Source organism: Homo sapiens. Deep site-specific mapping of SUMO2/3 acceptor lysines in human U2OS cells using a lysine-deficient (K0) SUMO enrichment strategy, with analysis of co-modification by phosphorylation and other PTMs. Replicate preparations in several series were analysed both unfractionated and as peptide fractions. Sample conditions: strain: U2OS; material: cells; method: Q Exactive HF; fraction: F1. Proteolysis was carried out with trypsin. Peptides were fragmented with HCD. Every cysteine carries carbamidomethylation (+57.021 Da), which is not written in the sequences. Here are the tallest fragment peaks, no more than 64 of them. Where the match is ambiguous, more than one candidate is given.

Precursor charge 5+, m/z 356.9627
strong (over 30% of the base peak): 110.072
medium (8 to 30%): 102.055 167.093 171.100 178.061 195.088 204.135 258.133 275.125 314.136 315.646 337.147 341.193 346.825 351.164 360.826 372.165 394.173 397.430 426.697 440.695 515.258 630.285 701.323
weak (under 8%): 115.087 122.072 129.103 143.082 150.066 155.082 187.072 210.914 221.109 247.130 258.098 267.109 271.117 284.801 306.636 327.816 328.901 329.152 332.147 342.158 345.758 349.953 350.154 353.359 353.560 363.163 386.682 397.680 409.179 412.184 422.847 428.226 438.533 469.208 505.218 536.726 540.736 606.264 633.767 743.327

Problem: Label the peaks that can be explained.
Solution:
- 204.135: y2 +GK
- 341.193: y3 +H
- 171.100: y3++
- 428.226: y4 +S
- 515.258: y5 +S
- 258.133: y5++
- 630.285: y6 +D
- 315.646: y6++
- 701.323: y7 +A
- 351.164: y7++
- 386.682: y8++ +A
- 346.825: y10+++ +HE
- 195.088: b2 +GH
- 332.147: b3 +H
- 469.208: b4 +H
- 606.264: b5 +H
- 743.327: b6 +H
- 372.165: b6++
- 440.695: b7++ +H
- 505.218: b8++ +E
- 337.147: b8+++
- 540.736: b9++ +A
- 360.826: b9+++
- 633.767: b11++ +AD
- 422.847: b11+++
- 129.103: y1-H2O
- 342.158: y7-H2O++
- 314.136: b3-H2O
- 363.163: b6-H2O++
- 167.093: a2
- 353.359: precursor-H2O^5
- 353.560: precursor-NH3^5
- 115.087: int(AA-CO)
- 143.082: int(AA)
- 187.072: int(AD)
- 247.130: int(HH-CO)
- 267.109: int(HE)
- 275.125: int(HH)
- 412.184: int(HHH)
- 102.055: E immonium
- 110.072: H immonium

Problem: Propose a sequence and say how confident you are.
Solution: GHHHHHHEAADSSHGK
Reliability: 99%
Other possibilities: none found

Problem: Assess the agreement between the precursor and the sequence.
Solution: Calc. m/z 356.9610, error +4.7 ppm.